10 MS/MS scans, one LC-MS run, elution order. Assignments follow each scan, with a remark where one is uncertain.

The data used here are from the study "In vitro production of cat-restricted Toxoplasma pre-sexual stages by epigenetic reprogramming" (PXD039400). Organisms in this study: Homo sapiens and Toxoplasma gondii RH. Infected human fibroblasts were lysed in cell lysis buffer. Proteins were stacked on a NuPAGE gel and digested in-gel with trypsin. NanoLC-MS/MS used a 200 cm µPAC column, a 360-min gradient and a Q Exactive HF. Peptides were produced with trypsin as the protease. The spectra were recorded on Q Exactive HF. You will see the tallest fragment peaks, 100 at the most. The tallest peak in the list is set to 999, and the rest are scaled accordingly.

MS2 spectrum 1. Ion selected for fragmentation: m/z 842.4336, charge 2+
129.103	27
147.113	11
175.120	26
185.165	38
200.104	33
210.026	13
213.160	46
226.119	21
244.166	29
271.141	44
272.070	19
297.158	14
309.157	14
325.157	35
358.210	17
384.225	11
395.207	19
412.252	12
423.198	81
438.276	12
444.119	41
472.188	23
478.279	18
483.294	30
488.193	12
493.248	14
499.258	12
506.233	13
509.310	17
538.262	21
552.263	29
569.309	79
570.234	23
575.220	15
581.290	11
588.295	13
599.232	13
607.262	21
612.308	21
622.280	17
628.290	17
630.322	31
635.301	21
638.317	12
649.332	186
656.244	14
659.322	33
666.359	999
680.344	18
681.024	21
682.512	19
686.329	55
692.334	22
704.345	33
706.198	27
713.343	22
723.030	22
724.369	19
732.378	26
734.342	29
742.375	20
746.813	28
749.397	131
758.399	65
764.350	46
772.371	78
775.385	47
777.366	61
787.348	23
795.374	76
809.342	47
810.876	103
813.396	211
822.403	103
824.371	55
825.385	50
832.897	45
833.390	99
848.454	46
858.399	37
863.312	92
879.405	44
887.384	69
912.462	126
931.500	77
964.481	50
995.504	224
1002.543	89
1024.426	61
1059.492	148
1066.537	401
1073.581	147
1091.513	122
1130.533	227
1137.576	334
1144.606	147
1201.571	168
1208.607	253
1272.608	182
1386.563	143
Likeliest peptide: LVAQAAAM(ox)VM(ox)PPNNPK (99%)
Molecular formula: C72H122N20O22S2
Backbone bonds with an ion: 12 of 15
Assigned peaks:
mz,ion
129.103,y1-H2O
147.113,y1
185.165,a2
213.160,b2
244.166,y2
271.141,internal-AQA
309.157,internal-PPN
358.210,y3
412.252,b4
423.198,internal-PPNN
483.294,b5
569.309,y5
628.290,y12-NH3++
649.332,y6-NH3
666.359,y6
692.334,y13-NH3++
749.397,y7-CH4SO
813.396,y7
912.462,y8
995.504,y9-CH4SO
1059.492,y9
1066.537,y10-CH4SO
1130.533,y10
1137.576,y11-CH4SO
1201.571,y11
1208.607,y12-CH4SO
1272.608,y12

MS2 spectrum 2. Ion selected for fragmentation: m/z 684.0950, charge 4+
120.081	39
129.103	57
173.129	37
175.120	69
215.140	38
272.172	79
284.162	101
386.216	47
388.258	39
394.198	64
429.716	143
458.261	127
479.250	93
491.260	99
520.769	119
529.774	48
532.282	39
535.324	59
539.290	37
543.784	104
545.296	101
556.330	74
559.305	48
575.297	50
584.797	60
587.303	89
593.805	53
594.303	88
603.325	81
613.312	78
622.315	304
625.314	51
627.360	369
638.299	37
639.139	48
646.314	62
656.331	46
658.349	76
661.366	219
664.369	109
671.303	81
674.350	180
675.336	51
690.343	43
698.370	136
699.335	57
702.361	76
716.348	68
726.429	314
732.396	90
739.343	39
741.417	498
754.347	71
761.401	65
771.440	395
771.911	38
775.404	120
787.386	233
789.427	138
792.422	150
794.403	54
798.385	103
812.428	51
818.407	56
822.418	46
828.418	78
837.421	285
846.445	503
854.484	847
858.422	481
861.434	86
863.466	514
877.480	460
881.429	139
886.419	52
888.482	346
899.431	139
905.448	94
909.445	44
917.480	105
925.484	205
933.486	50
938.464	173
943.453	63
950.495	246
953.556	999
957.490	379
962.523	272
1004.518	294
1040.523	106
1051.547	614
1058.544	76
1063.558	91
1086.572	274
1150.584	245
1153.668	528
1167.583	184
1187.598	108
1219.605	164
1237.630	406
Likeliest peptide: AAHAHVAEAVTQGVGDEQVAQEFLQK (99%)
Molecular formula: C118H185N35O40
Backbone bonds with an ion: 14 of 25
Assigned peaks:
mz,ion
120.081,immonium F
129.103,y1-H2O
388.258,y3
394.198,b8++
429.716,b9++
479.250,b10++
520.769,b11-H2O++
529.774,b11++
535.324,y4
584.797,b12-H2O++
587.303,b6
593.805,b12++
613.312,b13-H2O++
622.315,b13++
658.349,b7
664.369,y5
775.404,y6-NH3
787.386,b8
792.422,y6
846.445,y7-NH3
858.422,b9
863.466,y7
886.419,b18++
938.464,y17++
957.490,b10
962.523,y8
1040.523,b11-H2O
1058.544,b11
Probably mixed in: ITSIVQVANGIPR (2+, m/z 684.41): y1 175.120, b2 215.140, y2 272.172, y6 627.360, y7 726.429, y8 854.484, y9 953.556, y11 1153.668

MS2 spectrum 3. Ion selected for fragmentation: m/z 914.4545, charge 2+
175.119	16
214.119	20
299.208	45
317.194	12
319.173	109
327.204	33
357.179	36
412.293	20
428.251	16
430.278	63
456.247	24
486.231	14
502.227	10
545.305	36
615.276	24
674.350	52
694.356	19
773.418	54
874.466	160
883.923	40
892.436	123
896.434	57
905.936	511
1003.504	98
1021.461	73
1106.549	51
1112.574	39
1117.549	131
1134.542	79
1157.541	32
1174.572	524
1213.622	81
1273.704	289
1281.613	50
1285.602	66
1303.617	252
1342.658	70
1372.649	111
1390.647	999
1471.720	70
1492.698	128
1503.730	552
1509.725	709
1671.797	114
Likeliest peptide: RAEEETGTFIFLDGSR (99%)
Molecular formula: C79H122N22O28
Backbone bonds with an ion: 10 of 15
Assigned peaks:
mz,ion
175.119,y1
319.173,y3
486.231,b4
502.227,b9-H2O++
615.276,b5
694.356,y6
905.936,precursor-NH3++
1021.461,b9
1106.549,a10
1112.574,y10
1134.542,b10
1213.622,y11
1281.613,b11
1342.658,y12
1471.720,y13
1492.698,b13-NH3
1509.725,b13
1671.797,y15

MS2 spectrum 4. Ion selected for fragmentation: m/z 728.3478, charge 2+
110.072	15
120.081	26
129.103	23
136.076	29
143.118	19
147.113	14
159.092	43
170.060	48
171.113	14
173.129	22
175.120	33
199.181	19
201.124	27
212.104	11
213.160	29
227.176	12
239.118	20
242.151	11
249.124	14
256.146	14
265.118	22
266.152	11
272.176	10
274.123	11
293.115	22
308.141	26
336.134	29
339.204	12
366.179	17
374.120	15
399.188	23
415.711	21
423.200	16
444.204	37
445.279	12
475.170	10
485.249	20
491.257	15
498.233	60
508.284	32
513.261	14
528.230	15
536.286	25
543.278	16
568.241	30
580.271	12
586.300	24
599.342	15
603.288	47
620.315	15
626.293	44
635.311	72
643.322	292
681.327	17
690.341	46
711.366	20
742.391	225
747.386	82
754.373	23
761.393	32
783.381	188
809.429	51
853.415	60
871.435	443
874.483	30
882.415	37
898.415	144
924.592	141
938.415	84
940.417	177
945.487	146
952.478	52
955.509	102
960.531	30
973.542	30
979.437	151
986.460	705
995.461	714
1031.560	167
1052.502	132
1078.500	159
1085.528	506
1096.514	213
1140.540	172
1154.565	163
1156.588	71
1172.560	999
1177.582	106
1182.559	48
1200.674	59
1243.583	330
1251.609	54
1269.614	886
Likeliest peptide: WPSVDEVGTFYR (99%)
Molecular formula: C68H94N16O20
Backbone bonds with an ion: 10 of 11
Assigned peaks:
mz,ion
120.081,immonium F
136.076,immonium Y
159.092,immonium W
175.120,y1
249.124,internal-TF
256.146,a2
399.188,internal-PSVD
485.249,y3
528.230,internal-PSVDE
586.300,y4
626.293,y5-NH3
635.311,y11++
643.322,y5
742.391,y6
853.415,y7-H2O
871.435,y7
986.460,y8
1085.528,y9
1172.560,y10
1251.609,y11-H2O
1269.614,y11

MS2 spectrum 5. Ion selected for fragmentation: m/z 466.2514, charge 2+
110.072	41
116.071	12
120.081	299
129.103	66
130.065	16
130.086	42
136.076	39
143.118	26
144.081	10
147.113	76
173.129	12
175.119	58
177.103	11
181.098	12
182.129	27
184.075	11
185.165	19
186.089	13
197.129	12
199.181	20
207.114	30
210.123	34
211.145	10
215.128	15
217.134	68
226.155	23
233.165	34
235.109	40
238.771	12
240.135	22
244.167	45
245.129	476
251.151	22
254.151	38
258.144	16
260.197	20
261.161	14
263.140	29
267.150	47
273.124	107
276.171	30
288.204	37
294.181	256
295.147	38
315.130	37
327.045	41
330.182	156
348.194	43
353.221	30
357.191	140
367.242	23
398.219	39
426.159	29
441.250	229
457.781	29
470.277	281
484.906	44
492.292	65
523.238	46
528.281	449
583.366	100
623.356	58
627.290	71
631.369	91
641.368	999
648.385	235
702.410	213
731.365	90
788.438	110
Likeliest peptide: (ac)-TFLSFFK (99%)
Molecular formula: C48H66N8O11
Backbone bonds with an ion: 6 of 6
Assigned peaks:
mz,ion
116.071,a1
120.081,immonium F
129.103,y1-H2O
130.086,y1-NH3
147.113,y1
207.114,internal-SF-CO
233.165,internal-FL-CO
235.109,internal-SF
261.161,internal-FL
263.140,a2
267.150,internal-FF-CO
273.124,b2-H2O
276.171,y2-H2O
294.181,y2
295.147,internal-FF
330.182,internal-FLS-H2O
348.194,internal-FLS
441.250,y3
528.281,y4
623.356,y5-H2O
641.368,y5
788.438,y6

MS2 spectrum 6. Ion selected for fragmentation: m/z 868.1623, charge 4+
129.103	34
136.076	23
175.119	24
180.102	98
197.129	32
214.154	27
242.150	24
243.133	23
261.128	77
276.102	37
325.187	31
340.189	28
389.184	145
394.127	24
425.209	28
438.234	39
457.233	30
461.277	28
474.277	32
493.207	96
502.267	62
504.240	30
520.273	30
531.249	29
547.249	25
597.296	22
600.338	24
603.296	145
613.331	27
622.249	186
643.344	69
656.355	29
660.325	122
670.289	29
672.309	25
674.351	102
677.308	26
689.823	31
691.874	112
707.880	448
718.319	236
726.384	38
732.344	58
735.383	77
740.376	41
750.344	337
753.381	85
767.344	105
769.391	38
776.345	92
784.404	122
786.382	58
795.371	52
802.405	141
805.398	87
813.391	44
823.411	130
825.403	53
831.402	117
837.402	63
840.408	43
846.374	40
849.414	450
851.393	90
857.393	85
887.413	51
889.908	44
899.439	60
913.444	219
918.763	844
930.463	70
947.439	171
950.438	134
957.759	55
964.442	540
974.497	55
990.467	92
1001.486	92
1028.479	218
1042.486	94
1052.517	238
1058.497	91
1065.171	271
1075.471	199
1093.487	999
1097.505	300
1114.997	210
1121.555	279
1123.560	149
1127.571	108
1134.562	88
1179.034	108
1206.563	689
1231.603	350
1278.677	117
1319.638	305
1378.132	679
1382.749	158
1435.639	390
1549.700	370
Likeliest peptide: IM(ox)QIVDPSTLKEQEEYDDLLEDVKEGC(cam)EK (99%)
Molecular formula: C147H237N35O57S2
Backbone bonds with an ion: 15 of 28
Assigned peaks:
mz,ion
129.103,y1-H2O
136.076,immonium Y
197.129,b2-CH4SO
214.154,internal-QI-CO
242.150,internal-QI
243.133,internal-LE
261.128,b2
276.102,internal-M(ox)Q
325.187,b3-CH4SO
389.184,b3
394.127,internal-YDD
425.209,y7++
474.277,a4
493.207,y4
502.267,b4
547.249,y9++
613.331,b11-NH3++
622.249,y5
656.355,internal-PSTLKE
660.325,y11++
732.344,y6-H2O
750.344,y6
831.402,y7-H2O
849.414,y7
857.393,y21+++
918.763,y23+++
964.442,y8
1001.486,b9
1075.471,y9-H2O
1093.487,y9
1206.563,y10
1319.638,y11
1549.700,y13

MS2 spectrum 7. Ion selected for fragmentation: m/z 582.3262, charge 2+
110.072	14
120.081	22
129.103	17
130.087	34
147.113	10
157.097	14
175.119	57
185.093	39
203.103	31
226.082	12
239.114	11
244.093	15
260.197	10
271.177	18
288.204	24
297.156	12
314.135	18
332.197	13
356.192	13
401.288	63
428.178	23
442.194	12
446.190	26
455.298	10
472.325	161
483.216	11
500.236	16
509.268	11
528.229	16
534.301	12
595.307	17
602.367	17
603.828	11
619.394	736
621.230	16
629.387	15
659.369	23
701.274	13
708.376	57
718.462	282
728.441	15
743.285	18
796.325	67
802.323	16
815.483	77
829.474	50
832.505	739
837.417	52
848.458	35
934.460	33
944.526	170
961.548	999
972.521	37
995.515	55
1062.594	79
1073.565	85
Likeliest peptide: TTENVFALLR (99%)
Molecular formula: C52H86N14O16
Backbone bonds with an ion: 9 of 9
Assigned peaks:
mz,ion
120.081,immonium F
175.119,y1
185.093,b2-H2O
203.103,b2
226.082,internal-EN-H2O
244.093,internal-EN
271.177,y2-NH3
288.204,y2
314.135,b3-H2O
332.197,internal-FAL
401.288,y3
428.178,b4-H2O
446.190,b4
455.298,y4-NH3
472.325,y4
528.229,b5-NH3
602.367,y5-NH3
619.394,y5
718.462,y6
815.483,y7-NH3
832.505,y7
944.526,y8-NH3
961.548,y8
1062.594,y9

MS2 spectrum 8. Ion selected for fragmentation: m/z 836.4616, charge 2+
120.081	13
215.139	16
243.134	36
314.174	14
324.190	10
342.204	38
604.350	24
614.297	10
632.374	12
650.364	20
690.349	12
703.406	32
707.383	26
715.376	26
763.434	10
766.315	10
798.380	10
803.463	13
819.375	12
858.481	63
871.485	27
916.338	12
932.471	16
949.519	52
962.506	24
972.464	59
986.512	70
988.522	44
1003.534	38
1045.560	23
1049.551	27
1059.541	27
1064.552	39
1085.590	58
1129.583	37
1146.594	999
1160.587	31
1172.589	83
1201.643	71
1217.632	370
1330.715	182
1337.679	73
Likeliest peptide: ELVIAPSC(cam)VVAALSSR (99%)
Molecular formula: C72H126N20O23S
Backbone bonds with an ion: 8 of 15
Assigned peaks:
mz,ion
215.139,a2
243.134,b2
324.190,b3-H2O
342.204,b3
604.350,y6
614.297,internal-PSC(cam)VVA
703.406,y7
763.434,y15-NH3++
962.506,y9
1049.551,y10
1129.583,y11-NH3
1146.594,y11
1217.632,y12
1330.715,y13

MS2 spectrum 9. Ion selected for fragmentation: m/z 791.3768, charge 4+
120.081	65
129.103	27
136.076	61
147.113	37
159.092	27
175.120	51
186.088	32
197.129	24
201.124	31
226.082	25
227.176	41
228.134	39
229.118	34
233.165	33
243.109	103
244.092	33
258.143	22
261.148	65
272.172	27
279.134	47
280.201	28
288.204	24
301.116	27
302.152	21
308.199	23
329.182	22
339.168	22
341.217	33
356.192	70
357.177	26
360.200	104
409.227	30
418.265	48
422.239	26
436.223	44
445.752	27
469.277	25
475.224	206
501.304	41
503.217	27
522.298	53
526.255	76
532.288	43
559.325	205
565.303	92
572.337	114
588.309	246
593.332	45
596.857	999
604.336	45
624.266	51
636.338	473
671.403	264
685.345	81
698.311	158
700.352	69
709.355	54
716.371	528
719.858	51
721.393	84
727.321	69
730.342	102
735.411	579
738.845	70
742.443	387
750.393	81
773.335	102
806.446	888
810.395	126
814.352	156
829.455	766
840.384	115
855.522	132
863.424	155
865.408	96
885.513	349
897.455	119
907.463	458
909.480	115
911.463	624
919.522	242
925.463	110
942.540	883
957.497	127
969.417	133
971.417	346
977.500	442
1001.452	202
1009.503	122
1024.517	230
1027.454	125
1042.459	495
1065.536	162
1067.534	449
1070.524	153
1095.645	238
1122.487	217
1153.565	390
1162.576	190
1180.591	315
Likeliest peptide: GQDM(ox)ETEAHQNKLEEMINELAVAM(ox)TAVK (65%); GQDMETEAHQNKLEEM(ox)INELAVAM(ox)TAVK (20%)
Assigned peaks for the first candidate:
mz,ion
129.103,y1-H2O
147.113,y1
186.088,b2
201.124,y4-NH3++
301.116,b3
418.265,y4
501.304,y5-CH4SO
565.303,y5
636.338,y6
735.411,y7
742.443,y8-CH4SO
806.446,y8
814.352,b14++
919.522,y9
1065.536,y19-H2O++
1122.487,b19++

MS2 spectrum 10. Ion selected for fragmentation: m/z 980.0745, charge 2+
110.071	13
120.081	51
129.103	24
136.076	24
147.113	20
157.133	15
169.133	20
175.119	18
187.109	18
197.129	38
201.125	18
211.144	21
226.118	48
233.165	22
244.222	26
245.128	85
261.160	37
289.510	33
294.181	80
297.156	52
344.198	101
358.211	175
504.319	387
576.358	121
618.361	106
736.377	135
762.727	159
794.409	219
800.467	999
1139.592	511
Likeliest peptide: VPFLFLTLDLPQAPIFK (90%)
Molecular formula: C99H151N19O22
Backbone bonds with an ion: 6 of 16
Assigned peaks:
mz,ion
120.081,immonium F
129.103,y1-H2O
147.113,y1
169.133,a2
197.129,b2
211.144,internal-LP
226.118,internal-PQ
233.165,internal-FL-CO
245.128,internal-PF
261.160,internal-FL
294.181,y2
297.156,internal-PQA
344.198,b3
358.211,internal-PFL
504.319,y4
800.467,y7